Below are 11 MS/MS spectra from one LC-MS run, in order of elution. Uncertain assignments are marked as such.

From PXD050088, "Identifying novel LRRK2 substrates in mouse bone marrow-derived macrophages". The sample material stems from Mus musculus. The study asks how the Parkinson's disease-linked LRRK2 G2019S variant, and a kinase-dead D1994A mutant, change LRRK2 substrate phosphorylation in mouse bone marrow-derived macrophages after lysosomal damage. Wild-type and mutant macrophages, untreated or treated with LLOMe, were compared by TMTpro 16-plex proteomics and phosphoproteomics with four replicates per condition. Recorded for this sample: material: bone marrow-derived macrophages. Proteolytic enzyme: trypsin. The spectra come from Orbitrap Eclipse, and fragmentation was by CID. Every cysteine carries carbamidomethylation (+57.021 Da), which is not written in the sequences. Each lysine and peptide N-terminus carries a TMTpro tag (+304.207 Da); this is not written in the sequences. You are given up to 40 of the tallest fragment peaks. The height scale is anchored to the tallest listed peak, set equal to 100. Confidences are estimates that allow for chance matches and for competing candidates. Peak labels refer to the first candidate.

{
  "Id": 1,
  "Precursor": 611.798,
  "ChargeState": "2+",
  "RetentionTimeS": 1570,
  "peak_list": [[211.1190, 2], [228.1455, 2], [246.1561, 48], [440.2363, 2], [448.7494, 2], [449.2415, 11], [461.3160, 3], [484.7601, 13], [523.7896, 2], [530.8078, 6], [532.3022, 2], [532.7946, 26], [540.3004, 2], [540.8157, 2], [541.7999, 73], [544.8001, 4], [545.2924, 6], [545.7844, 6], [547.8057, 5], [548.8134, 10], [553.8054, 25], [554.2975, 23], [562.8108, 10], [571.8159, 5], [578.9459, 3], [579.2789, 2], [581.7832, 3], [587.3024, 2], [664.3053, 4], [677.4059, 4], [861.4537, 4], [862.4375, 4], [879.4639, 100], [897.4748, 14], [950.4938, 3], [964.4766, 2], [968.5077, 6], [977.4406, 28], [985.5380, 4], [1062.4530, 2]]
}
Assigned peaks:
- y2 +AR, 246.1561
- b1 +R, 461.3160
- b5, 977.4406
- y2-H2O, 228.1455
- y6-H3PO4, 664.3053
- b3-H3PO4, 677.4059
- b5-H3PO4, 879.4639
- b5-H3PO4(2+), 440.2363
- b6-H3PO4, 950.4938
- precursor-H3PO4(2+), 562.8108
Call: RFS[+79.9663]SDAR (favoured, 65%); else RFSS[+79.9663]DAR (outside chance, 30%)
Localization is not certain.
Observed mass: 1221.581 Da

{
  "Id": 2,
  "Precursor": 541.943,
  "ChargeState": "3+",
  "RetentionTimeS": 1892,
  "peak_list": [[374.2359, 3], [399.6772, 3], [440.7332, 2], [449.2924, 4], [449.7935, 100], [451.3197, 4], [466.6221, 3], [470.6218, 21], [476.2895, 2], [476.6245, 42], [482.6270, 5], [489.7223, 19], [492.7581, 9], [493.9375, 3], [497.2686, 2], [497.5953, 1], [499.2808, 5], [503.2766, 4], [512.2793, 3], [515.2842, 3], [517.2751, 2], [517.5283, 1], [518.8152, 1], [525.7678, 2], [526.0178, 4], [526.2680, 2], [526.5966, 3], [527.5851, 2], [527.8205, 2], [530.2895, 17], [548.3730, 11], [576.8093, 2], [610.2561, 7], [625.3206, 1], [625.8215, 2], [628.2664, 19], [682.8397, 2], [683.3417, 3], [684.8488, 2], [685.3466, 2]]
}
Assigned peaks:
- y1 +K, 451.3197
- y5(2+), 449.7935
- y7(2+) +SS[+79.9663], 576.8093
- y7-H3PO4(2+), 527.8205
- b3-H3PO4, 628.2664
Call: S[+79.9663]SS[+79.9663]PPPRK (favoured, 75%); else S[+79.9663]S[+79.9663]SPPPRK (outside chance, 10%)
Localization is not certain.
Observed mass: 1622.807 Da

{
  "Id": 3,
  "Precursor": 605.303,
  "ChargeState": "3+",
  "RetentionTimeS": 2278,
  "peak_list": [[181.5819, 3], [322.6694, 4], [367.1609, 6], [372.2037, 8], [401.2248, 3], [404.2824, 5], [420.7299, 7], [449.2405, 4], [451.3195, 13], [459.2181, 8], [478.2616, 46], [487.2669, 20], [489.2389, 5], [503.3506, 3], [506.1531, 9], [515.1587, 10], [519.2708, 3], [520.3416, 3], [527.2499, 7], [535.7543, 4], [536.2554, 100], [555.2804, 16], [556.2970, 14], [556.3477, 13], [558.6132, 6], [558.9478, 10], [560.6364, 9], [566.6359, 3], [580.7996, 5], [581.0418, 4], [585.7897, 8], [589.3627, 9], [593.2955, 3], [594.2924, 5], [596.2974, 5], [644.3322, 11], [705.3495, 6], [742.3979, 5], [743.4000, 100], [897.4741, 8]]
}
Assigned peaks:
- y1 +K, 451.3195
- y3 +SS[+79.9663], 705.3495
- y5(2+) +PD, 459.2181
- y7(2+) +PG, 536.2554
- y8(2+) +V, 585.7897
- b3 +HSD, 644.3322
- b3(2+), 322.6694
- b4 +V, 743.4000
- b4(2+), 372.2037
- b5(2+) +P, 420.7299
- b6 +G, 897.4741
- b6(2+), 449.2405
- b8(2+) +PD, 555.2804
- y2-H3PO4, 520.3416
- y7-H3PO4(2+), 487.2669
- y7-H2O(2+), 527.2499
- PGPD internal, 367.1609
Call: HSDVPGPDSS[+79.9663]K (favoured, 75%); else HSDVPGPDS[+79.9663]SK (outside chance, 25%)
Localization is not certain.
Observed mass: 1812.887 Da

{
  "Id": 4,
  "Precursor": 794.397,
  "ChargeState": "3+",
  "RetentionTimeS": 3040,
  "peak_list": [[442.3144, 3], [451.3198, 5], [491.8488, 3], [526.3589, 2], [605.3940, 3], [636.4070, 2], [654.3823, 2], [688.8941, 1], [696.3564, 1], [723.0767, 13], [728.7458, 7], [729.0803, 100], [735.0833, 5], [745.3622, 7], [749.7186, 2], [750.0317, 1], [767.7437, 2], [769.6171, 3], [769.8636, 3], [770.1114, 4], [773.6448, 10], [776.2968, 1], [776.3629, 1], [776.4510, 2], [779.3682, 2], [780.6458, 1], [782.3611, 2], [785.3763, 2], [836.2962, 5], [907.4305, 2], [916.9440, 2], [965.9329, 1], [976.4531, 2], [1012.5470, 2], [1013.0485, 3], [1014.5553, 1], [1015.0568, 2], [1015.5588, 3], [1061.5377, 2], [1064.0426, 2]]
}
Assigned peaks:
- y1 +K, 451.3198
- y2(2+) +K, 442.3144
- y3(2+) +V, 491.8488
- y6(2+) +SAS[+79.9663], 654.3823
- b4, 779.3682
- b5 +Q, 907.4305
- b11(2+), 965.9329
- y4-H3PO4(2+), 526.3589
- y6-H3PO4(2+), 605.3940
- y7-H3PO4(2+), 688.8941
- b6-H3PO4, 976.4531
- b11-H3PO4(2+), 916.9440
Call: SEEEQS[+79.9663]SAS[+79.9663]VKK (favoured, 80%); else SEEEQS[+79.9663]S[+79.9663]ASVKK (outside chance, 10%)
Localization is not certain.
Observed mass: 2380.169 Da

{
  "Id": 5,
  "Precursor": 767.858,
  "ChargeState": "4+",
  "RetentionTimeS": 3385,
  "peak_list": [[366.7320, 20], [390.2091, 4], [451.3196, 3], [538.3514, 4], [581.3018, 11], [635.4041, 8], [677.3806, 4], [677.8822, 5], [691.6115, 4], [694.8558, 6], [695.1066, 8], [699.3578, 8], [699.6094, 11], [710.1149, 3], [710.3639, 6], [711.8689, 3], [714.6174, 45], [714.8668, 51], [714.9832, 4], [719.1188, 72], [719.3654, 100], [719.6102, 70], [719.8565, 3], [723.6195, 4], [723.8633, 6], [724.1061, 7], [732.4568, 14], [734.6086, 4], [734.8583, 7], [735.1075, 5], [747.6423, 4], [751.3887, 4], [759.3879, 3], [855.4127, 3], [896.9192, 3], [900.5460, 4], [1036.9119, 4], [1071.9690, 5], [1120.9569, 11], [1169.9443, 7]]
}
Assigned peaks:
- y3 +SQR, 390.2091
- y11(2+), 581.3018
- b21(3+), 855.4127
- b10-H3PO4(2+), 677.3806
- b10-H3PO4(2+) isotope, 677.8822
Call: VPANVTRQNS[+79.9663]SSS[+79.9663]DSGGSIVRDSQR (outside chance, 10%); else VPANVTRQNS[+79.9663]S[+79.9663]SSDSGGSIVRDSQR (outside chance, 10%); else VPANVTRQNS[+79.9663]SS[+79.9663]SDSGGSIVRDSQR (outside chance, 10%); else VPANVT[+79.9663]RQNSSSS[+79.9663]DSGGSIVRDSQR (outside chance, 5%)
Localization is not certain.
Observed mass: 3067.403 Da

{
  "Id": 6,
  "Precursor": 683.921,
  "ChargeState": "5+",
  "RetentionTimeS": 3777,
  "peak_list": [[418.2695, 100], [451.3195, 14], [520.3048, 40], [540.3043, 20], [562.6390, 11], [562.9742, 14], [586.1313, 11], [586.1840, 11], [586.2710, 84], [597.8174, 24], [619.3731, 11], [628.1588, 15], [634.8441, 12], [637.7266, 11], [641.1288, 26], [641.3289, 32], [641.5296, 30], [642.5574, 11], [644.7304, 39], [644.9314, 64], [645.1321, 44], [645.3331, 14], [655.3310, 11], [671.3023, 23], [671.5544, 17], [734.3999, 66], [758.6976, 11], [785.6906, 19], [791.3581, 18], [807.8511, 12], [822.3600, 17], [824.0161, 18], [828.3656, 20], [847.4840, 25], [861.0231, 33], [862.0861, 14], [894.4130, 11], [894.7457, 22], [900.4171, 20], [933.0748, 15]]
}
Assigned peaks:
- y1 +K, 451.3195
- y4(2+) +DRL, 418.2695
- y6(2+) +ED, 540.3043
- y7(2+) +D, 597.8174
- y8(2+) +D, 655.3310
- y17(3+), 824.0161
- y20(3+) +DLV, 933.0748
- b2 +NT, 520.3048
- b3 +V, 619.3731
- b4 +D, 734.3999
- b5 +L, 847.4840
- b12(3+), 562.6390
- b19(3+), 861.0231
- b12(3+) isotope, 562.9742
Call: NTVDLVNTHHLHS[+79.9663]SS[+79.9663]DDEDDRLK (outside chance, 20%); else NTVDLVNTHHLHSS[+79.9663]S[+79.9663]DDEDDRLK (outside chance, 20%); else NTVDLVNTHHLHS[+79.9663]S[+79.9663]SDDEDDRLK (outside chance, 15%); else NTVDLVNT[+79.9663]HHLHSSS[+79.9663]DDEDDRLK (outside chance, 15%)
Localization is not certain.
Observed mass: 3414.569 Da

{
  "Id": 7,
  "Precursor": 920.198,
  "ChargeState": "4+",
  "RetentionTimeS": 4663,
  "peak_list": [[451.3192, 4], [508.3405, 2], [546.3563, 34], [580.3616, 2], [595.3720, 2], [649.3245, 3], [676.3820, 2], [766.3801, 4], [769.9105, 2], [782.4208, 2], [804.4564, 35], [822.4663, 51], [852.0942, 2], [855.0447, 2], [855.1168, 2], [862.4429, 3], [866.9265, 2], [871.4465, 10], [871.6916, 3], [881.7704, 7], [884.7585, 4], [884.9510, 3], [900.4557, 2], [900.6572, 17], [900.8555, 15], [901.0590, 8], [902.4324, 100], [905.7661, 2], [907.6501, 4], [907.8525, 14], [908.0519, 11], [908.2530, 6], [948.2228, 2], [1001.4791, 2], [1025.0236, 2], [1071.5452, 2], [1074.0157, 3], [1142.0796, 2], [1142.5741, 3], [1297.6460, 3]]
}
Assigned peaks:
- y1 +K, 451.3192
- y2 +E, 580.3616
- y4 +SD, 782.4208
- y7 +STT, 1071.5452
- y9 +PE, 1297.6460
- y9(2+), 649.3245
- y11(2+) +PH, 766.3801
- y13(2+) +PL, 871.4465
- b3 +IEE, 676.3820
- b16(2+), 1074.0157
- y13-H2O(2+), 862.4429
- b16-H3PO4(2+), 1025.0236
- b18-H3PO4(2+), 1142.0796
- b18-H3PO4(2+) isotope, 1142.5741
Call: IEEPSVVETTHQDS[+79.9663]PLPHPESTTSDEK (favoured, 65%); else IEEPS[+79.9663]VVETTHQDSPLPHPESTTSDEK (outside chance, 15%)
Localization is not certain.
Observed mass: 3676.763 Da

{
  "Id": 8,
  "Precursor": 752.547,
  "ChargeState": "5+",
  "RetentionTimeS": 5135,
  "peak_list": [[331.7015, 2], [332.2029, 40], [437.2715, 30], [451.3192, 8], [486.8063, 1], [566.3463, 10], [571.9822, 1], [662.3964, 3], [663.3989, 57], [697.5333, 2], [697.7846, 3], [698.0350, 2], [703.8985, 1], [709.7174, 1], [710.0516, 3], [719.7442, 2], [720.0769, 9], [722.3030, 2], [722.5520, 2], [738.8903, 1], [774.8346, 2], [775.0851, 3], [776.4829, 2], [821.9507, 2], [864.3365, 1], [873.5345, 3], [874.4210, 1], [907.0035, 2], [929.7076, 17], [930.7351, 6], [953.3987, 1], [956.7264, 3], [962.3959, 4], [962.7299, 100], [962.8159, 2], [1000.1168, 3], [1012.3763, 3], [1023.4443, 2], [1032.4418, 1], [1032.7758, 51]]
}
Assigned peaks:
- y1 +K, 451.3192
- y2 +D, 566.3463
- y3 +P, 663.3989
- y3(2+), 332.2029
- y4 +L, 776.4829
- y5 +P, 873.5345
- y5(2+), 437.2715
- y6(2+) +V, 486.8063
- b5, 874.4210
- b16(2+), 1012.3763
- b21(3+), 864.3365
- b23(3+) +PV, 929.7076
- b24(3+) +V, 962.7299
- b26(3+) +PL, 1032.7758
Call: SHETDGGS[+79.9663]AHGDEEDDGPHFEPVVPLPDK (probable, 85%)
Observed mass: 3757.699 Da; Order not fixed by the main ion series: S1-D5, G6-D16, G17-E21, P22-V23

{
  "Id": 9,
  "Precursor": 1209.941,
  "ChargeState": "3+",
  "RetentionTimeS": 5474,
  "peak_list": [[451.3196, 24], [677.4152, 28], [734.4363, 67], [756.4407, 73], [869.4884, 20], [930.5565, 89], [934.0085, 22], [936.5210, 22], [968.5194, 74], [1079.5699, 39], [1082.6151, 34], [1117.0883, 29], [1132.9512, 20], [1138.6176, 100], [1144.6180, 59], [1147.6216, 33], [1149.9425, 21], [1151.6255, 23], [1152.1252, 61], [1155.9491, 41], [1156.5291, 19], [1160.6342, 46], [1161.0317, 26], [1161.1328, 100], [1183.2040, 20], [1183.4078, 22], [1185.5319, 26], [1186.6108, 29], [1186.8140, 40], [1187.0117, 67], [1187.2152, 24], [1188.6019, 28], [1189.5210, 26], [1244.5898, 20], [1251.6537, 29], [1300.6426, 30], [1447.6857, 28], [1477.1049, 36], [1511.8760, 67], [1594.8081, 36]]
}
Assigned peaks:
- y1 +K, 451.3196
- y3 +PE, 677.4152
- y4 +G, 734.4363
- y6 +PV, 930.5565
- y12, 1594.8081
- b8, 1079.5699
- b9 +K, 1511.8760
- b9(2+), 756.4407
- b11(2+) +PE, 869.4884
- b12(2+) +E, 934.0085
- b21(2+), 1447.6857
- b13-H3PO4(2+), 968.5194
- b16-H3PO4(2+), 1117.0883
- b19-H3PO4(2+), 1300.6426
- precursor-CH4SO(3+), 1188.6019
Call: GEAM[+15.9949]ATVVKPEES[+79.9663]PAEVTS[+79.9663]PVGPEK (probable, 85%)
Observed mass: 3626.801 Da; Order not fixed by the main ion series: G1-V8, P10-E11, P14-S19, P20-V21, P23-E24

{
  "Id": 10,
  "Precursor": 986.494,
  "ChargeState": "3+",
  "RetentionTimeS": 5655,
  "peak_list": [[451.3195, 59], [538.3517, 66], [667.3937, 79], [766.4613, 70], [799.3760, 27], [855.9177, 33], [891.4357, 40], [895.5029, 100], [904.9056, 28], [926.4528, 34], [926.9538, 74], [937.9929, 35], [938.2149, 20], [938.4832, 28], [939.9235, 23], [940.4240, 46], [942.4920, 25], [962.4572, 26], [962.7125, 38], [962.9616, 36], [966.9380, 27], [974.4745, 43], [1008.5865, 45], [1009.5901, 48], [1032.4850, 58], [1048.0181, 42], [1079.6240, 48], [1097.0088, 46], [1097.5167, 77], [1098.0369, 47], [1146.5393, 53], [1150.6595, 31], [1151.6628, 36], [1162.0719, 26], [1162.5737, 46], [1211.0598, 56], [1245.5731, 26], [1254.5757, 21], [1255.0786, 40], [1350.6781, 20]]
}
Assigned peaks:
- y1 +K, 451.3195
- y2 +S, 538.3517
- y3 +E, 667.3937
- y4 +V, 766.4613
- y5 +E, 895.5029
- y6 +I, 1008.5865
- y7 +A, 1079.6240
- y8 +A, 1150.6595
- b15(2+), 939.9235
- b7-H3PO4, 974.4745
- b16-H3PO4(2+), 926.4528
- b16-H3PO4(2+) isotope, 926.9538
- b15(2+) isotope, 940.4240
- y6 isotope, 1009.5901
- y8 isotope, 1151.6628
Call: EESTGPS[+79.9663]PTHTGELAAIEVESK (outside chance, 30%); else EES[+79.9663]TGPSPTHTGELAAIEVESK (outside chance, 30%); else EEST[+79.9663]GPSPTHTGELAAIEVESK (outside chance, 25%)
Localization is not certain.
Observed mass: 2956.460 Da

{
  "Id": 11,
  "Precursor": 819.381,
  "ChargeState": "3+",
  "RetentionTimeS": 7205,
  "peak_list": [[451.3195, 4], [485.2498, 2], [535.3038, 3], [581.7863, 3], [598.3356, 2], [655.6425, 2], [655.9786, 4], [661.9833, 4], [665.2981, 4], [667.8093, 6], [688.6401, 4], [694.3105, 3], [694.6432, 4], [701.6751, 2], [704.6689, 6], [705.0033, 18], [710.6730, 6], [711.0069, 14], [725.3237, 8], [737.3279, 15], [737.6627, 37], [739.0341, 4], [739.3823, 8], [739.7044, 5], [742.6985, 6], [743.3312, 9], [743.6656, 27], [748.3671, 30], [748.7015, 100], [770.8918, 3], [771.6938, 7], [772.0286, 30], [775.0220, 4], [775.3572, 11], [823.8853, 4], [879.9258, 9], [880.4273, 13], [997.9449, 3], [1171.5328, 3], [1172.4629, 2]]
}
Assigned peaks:
- b2 +TE, 535.3038
- b8(2+), 581.7863
- b10(2+) +GD, 667.8093
- b11(2+) +D, 725.3237
- b14-H3PO4(2+), 879.9258
- b14-H3PO4(2+) isotope, 880.4273
Call: TEPSGDRDGDDLT[+79.9663]LHSFLP (uncertain, 55%); else TEPSGDRDGDDLTLHS[+79.9663]FLP (outside chance, 30%)
Localization is not certain.
Observed mass: 2455.121 Da